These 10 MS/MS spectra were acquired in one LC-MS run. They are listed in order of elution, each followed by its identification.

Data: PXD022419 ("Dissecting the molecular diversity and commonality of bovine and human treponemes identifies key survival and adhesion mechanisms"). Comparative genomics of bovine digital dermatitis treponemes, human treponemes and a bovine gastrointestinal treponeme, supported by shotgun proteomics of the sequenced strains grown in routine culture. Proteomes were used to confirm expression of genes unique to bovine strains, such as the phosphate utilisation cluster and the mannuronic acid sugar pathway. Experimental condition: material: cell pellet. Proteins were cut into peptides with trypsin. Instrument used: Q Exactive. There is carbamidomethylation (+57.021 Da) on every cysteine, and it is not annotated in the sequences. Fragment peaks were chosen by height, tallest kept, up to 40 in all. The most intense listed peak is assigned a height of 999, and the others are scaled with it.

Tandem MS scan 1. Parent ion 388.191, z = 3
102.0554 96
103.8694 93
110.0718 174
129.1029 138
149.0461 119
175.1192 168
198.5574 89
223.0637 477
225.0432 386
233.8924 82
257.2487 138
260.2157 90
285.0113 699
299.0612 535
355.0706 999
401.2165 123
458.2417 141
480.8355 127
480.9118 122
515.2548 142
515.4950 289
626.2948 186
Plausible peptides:
1) KAATM(+15.99)EGGPER (prob. 90%)
Formula: C46H79N15O18S; Matched intensity: 16%; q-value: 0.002
Assignments:
- 102.0554: Imm-E
- 175.1192: y1+
- 401.2165: y3+
- 458.2417: y4+
- 515.2548: y5+
- 626.2948: y6-H2O+

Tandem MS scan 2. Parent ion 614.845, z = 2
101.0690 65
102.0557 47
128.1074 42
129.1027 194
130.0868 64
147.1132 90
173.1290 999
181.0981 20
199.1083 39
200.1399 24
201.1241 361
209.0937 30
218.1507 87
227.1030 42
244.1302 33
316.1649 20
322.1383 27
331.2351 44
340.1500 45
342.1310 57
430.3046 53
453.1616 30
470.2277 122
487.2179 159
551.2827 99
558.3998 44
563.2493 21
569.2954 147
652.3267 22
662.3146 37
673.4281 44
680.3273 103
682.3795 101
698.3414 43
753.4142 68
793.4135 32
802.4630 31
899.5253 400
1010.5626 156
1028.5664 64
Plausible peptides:
1) TVEPEDKVIAK (prob. 99%)
Formula: C54H93N13O19; Matched intensity: 80%; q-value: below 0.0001
Assignments:
- 102.0557: Imm-E
- 129.1027: y1-H2O+
- 130.0868: y1-NH3+
- 147.1132: y1+
- 173.1290: a2+
- 199.1083: int(EP-CO)
- 200.1399: y2-H2O+
- 201.1241: b2+
- 209.0937: int(EP-H2O)
- 218.1507: y2+
- 227.1030: int(EP)
- 244.1302: int(DK)
- 331.2351: y3+
- 342.1310: int(PED)
- 430.3046: y4+
- 470.2277: int(PEDK)
- 558.3998: y5+
- 569.2954: int(PEDKV)
- 673.4281: y6+
- 682.3795: int(PEDKVI)
- 802.4630: y7+
- 899.5253: y8+
- 1010.5626: y9-H2O+
- 1028.5664: y9+

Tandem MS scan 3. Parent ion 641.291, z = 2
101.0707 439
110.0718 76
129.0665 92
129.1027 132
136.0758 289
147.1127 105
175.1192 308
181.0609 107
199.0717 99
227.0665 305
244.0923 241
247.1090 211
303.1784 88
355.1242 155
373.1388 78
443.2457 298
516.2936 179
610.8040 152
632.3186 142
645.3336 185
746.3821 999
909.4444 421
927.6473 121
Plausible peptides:
1) EDQYTENVQR (prob. 99%)
Formula: C52H80N16O22; Matched intensity: 71%; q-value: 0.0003
Assignments:
- 101.0707: Imm-Q
- 136.0758: Imm-Y
- 175.1192: y1+
- 227.0665: b2-H2O+
- 244.0923: int(DQ)
- 303.1784: y2+
- 355.1242: b3-H2O+
- 373.1388: b3+
- 516.2936: y4+
- 645.3336: y5+
- 746.3821: y6+
- 909.4444: y7+

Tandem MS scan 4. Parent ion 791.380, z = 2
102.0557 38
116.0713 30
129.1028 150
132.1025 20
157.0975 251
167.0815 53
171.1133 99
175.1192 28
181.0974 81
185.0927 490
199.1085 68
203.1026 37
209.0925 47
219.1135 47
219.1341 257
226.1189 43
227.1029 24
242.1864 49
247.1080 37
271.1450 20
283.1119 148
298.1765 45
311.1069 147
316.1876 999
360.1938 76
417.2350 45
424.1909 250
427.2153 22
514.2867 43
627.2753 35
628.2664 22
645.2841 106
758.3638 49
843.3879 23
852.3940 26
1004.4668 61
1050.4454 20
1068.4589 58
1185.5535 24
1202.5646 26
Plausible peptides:
1) M(+15.99)YLKGQDSEPTPSL (prob. 99%)
Formula: C68H108N16O25S; Matched intensity: 84%; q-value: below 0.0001
Assignments:
- 102.0557: Imm-E
- 132.1025: y1+
- 157.0975: int(PS-CO)
- 167.0815: int(PS-H2O)
- 171.1133: int(PT-CO)
- 181.0974: int(PT-H2O)
- 185.0927: int(PS)
- 199.1085: int(PT)
- 209.0925: int(EP-H2O)
- 219.1341: y2+
- 227.1029: int(EP)
- 242.1864: int(LK)
- 247.1080: b2-CH4SO+
- 283.1119: a2+
- 298.1765: y3-H2O+
- 311.1069: b2+
- 316.1876: y3+
- 360.1938: b3-CH4SO+
- 417.2350: y4+
- 424.1909: b3+
- 514.2867: y5+
- 852.3940: b7+
- 1004.4668: b9-CH4SO+
- 1068.4589: b9+
- 1202.5646: b11-CH4SO+

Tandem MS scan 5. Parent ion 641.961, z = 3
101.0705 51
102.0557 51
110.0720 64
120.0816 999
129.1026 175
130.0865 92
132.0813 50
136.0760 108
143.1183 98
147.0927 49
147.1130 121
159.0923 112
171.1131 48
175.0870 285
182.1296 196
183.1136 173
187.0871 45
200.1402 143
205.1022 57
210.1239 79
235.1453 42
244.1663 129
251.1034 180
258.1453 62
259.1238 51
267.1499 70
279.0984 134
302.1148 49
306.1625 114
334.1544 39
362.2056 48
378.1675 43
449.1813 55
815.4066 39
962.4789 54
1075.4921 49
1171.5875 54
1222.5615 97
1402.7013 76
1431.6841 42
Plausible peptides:
1) FWDYVAEMGDEHSIPK (prob. 90%)
Formula: C88H122N20O27S; Matched intensity: 59%; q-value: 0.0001
Assignments:
- 102.0557: Imm-E
- 110.0720: Imm-H
- 120.0816: Imm-F
- 129.1026: y1-H2O+
- 130.0865: y1-NH3+
- 136.0760: Imm-Y
- 143.1183: int(VA-CO)
- 147.1130: y1+
- 159.0923: Imm-W
- 171.1131: int(VA)
- 244.1663: y2+
- 251.1034: int(DY-CO)
- 279.0984: int(DY)
- 302.1148: int(WD)
- 306.1625: a2+
- 334.1544: b2+
- 378.1675: int(DYV)
- 449.1813: b3+

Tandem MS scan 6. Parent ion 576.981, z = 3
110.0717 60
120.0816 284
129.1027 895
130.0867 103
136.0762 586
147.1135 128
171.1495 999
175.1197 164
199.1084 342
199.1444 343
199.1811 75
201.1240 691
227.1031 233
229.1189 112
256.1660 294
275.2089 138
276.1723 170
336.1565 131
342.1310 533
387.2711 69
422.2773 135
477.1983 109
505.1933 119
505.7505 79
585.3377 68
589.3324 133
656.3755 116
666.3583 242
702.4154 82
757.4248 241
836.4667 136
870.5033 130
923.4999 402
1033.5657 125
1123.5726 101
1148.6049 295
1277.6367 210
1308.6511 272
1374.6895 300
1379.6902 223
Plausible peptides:
1) VVGVPEDYLTAYFKK (prob. 99%)
Formula: C83H125N17O23; Matched intensity: 70%; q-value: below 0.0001
Assignments:
- 120.0816: Imm-F
- 129.1027: y1-H2O+
- 130.0867: y1-NH3+
- 136.0762: Imm-Y
- 147.1135: y1+
- 171.1495: a2+
- 199.1084: int(PE-CO)
- 199.1444: b2+
- 227.1031: int(PE)
- 256.1660: b3+
- 275.2089: y2+
- 276.1723: int(FK)
- 336.1565: int(TAY)
- 342.1310: int(PED)
- 422.2773: y3+
- 505.1933: int(PEDY)
- 585.3377: y4+
- 656.3755: y5+
- 757.4248: y6+
- 870.5033: y7+
- 1033.5657: y8+
- 1148.6049: y9+
- 1277.6367: y10+
- 1374.6895: y11+
Apparently also in the isolation window: IGAQHHTAHGLANALLISDVIR, charge 4, m/z 577.57; its peaks: y1+ 175.1197, y3+ 387.2711, y5+ 589.3324, y6+ 702.4154, b11+ 1123.5726, b13+ 1308.6511, b14+ 1379.6902

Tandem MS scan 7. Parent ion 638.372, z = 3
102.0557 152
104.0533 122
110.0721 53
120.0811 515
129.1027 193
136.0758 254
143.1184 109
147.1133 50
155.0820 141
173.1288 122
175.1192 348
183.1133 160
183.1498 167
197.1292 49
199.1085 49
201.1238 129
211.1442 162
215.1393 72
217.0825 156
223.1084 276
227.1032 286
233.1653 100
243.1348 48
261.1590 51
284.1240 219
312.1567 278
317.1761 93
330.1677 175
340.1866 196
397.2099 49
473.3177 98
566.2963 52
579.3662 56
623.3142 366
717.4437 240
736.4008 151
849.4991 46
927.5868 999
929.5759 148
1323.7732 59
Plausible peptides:
1) ISEIFGPELPIMIGIKR (prob. 90%)
Formula: C89H149N21O23S; Matched intensity: 73%; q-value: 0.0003
Assignments:
- 102.0557: Imm-E
- 104.0533: Imm-M
- 120.0811: Imm-F
- 155.0820: int(GP)
- 173.1288: a2+
- 175.1192: y1+
- 183.1133: b2-H2O+
- 183.1498: int(LP-CO)
- 199.1085: int(PE-CO)
- 201.1238: b2+
- 211.1442: int(LP)
- 215.1393: int(EI-CO)
- 217.0825: int(SE)
- 227.1032: int(PE)
- 233.1653: int(IF-CO)
- 243.1348: int(EI)
- 261.1590: int(IF)
- 284.1240: int(GPE)
- 312.1567: b3-H2O+
- 330.1677: b3+
- 340.1866: int(PEL)
- 397.2099: int(GPEL)
- 473.3177: y4+
- 717.4437: y6+
- 927.5868: y8+
- 1323.7732: y12+

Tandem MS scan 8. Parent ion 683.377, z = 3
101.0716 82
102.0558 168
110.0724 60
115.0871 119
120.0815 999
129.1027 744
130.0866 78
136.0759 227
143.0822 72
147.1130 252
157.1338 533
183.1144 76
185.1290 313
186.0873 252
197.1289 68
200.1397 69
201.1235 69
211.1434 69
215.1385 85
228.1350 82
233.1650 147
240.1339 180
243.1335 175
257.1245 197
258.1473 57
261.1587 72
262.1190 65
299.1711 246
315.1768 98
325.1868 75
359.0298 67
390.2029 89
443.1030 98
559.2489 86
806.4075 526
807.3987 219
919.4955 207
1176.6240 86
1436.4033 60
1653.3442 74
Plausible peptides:
1) LANALEFIEKLPEGFQTK (prob. 90%)
Formula: C95H150N22O28; Matched intensity: 78%; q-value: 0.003
Assignments:
- 101.0716: Imm-Q
- 102.0558: Imm-E
- 120.0815: Imm-F
- 129.1027: y1-H2O+
- 130.0866: y1-NH3+
- 147.1130: y1+
- 157.1338: a2+
- 185.1290: b2+
- 186.0873: int(AN)
- 211.1434: int(LP)
- 215.1385: int(LE-CO)
- 233.1650: int(FI-CO)
- 240.1339: int(EK-H2O)
- 243.1335: int(LE)
- 257.1245: int(ANA)
- 258.1473: int(EK)
- 261.1587: int(FI)
- 299.1711: b3+
- 390.2029: int(LEF)
- 559.2489: int(PEGFQ)
- 806.4075: y7+
- 919.4955: y8+
- 1176.6240: y10+

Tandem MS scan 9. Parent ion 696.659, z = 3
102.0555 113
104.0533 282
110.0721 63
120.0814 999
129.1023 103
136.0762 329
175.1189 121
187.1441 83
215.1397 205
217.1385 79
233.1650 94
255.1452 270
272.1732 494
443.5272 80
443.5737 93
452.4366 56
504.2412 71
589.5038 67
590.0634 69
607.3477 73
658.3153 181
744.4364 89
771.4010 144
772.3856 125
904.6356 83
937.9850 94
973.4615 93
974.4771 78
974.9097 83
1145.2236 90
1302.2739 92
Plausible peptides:
1) LFAGDFFGEMAMLEQEPR (prob. 90%)
Formula: C94H138N22O28S2; Matched intensity: 58%; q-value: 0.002
Assignments:
- 102.0555: Imm-E
- 104.0533: Imm-M
- 120.0814: Imm-F
- 175.1189: y1+
- 233.1650: a2+
- 255.1452: y2-NH3+
- 272.1732: y2+
- 504.2412: b5+
- 658.3153: y5+
- 771.4010: y6+
- 973.4615: y8+

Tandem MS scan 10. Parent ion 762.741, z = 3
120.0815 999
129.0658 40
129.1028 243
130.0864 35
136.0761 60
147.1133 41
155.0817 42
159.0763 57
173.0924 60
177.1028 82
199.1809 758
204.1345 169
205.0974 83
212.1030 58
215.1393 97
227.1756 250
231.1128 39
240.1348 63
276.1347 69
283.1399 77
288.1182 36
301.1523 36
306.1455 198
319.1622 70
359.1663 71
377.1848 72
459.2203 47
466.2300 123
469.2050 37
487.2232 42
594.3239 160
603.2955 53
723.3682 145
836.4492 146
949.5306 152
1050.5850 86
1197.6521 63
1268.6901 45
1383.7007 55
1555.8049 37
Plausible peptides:
1) IITGFAGATADAFTLLEKFDGK (prob. 99%)
Formula: C106H164N24O32; Matched intensity: 88%; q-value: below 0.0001
Assignments:
- 120.0815: Imm-F
- 129.0658: int(AG)
- 129.1028: y1-H2O+
- 130.0864: y1-NH3+
- 147.1133: y1+
- 155.0817: int(AT-H2O)
- 159.0763: int(TG)
- 173.0924: int(AT)
- 177.1028: int(GF-CO)
- 199.1809: a2+
- 204.1345: y2+
- 205.0974: int(GF)
- 215.1393: int(IT)
- 227.1756: b2+
- 276.1347: int(GFA)
- 288.1182: int(TAD)
- 301.1523: y3-H2O+
- 306.1455: int(TGF)
- 319.1622: y3+
- 377.1848: int(TGFA)
- 466.2300: y4+
- 594.3239: y5+
- 723.3682: y6+
- 836.4492: y7+
- 949.5306: y8+
- 1050.5850: y9+
- 1197.6521: y10+
- 1268.6901: y11+
- 1555.8049: y14+